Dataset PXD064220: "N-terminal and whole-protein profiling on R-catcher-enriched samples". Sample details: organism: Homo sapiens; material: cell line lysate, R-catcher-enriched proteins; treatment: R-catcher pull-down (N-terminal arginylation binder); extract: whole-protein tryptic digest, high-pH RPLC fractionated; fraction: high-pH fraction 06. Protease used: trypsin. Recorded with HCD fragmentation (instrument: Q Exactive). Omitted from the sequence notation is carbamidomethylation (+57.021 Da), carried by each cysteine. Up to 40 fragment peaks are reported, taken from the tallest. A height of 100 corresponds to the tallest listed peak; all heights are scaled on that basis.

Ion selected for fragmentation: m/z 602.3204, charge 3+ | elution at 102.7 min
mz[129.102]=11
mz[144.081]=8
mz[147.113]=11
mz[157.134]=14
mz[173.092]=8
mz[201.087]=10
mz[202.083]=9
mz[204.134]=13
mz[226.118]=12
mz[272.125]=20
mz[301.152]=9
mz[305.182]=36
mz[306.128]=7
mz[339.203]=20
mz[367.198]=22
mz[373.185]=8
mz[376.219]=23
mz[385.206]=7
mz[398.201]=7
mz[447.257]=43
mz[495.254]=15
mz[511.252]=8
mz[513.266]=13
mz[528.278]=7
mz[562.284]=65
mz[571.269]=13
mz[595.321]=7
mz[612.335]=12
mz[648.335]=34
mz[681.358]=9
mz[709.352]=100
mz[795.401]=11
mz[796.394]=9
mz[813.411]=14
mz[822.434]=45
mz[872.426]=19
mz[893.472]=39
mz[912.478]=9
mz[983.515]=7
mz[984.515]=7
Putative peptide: EAAIQVSNVAIFN(deam)AATGK 99%
Explained intensity: 76%; Bond coverage: 15 of 17; Observed mass: 1803.939 Da; Order taken from the database: E1-A2, S7-N8
Ions assigned: 129.10: y1-H2O | 147.11: y1 | 173.09: a2 | 201.09: b2 | 202.08: internal SN | 204.13: y2 | 272.13: b3 | 301.15: internal VSN | 305.18: y3 | 367.20: b4-H2O | 376.22: y4 | 385.21: b4 | 447.26: y5 | 495.25: b5-H2O | 513.27: b5 | 562.28: y6 | 612.34: b6 | 681.36: b7-H2O | 709.35: y7 | 795.40: b8-H2O | 813.41: b8 | 822.43: y8 | 893.47: y9 | 912.48: b9 | 983.52: b10 | 984.52: b10 isotope